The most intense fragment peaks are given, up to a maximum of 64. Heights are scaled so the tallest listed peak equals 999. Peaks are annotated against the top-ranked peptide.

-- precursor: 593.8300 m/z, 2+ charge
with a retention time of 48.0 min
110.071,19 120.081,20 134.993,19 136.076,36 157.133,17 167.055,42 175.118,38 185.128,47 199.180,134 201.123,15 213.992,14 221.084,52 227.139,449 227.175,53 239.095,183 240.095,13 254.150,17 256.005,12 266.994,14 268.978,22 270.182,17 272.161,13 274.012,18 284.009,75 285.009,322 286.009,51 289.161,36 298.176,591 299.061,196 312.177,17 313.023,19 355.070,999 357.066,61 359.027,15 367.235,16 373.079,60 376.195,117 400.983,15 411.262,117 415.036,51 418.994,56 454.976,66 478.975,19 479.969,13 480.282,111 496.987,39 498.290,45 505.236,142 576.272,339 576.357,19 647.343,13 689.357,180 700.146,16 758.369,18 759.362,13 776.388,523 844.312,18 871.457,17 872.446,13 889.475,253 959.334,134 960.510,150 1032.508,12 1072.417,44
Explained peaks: y1 +R = 175.118, y2 +N = 289.161, y3 +S = 376.195, y4 +E = 505.236, y5 +A = 576.272, y6 +L = 689.357, y7 +S = 776.388, y8 +L = 889.475, y9 +A = 960.510, b2 +(ac)-AI = 227.139, b3 +A = 298.176, b4 +L = 411.262, b5 +S = 498.290, y7-NH3 = 759.362, y8-H2O = 871.457, y8-NH3 = 872.446, b5-H2O = 480.282, a3 = 270.182, int(IA-CO) = 157.133, int(IA) = 185.128, int(LS) = 201.123, int(ALS-H2O) = 254.150, int(ALS) = 272.161
Ranking: {"(ac)-AIALSLAESNR": "90%"}
Modifications: acetylation on the N-terminus
Theoretical neutral mass: 1185.6354 Da
Precursor error: +8.5 ppm
From protein: Ubiquitin carboxyl-terminal hydrolase 25 (USP25, Q9UHP3)
Protein positions: 105-115

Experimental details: Material from Homo sapiens was analysed. Protease for the digest: trypsin. These are HCD spectra.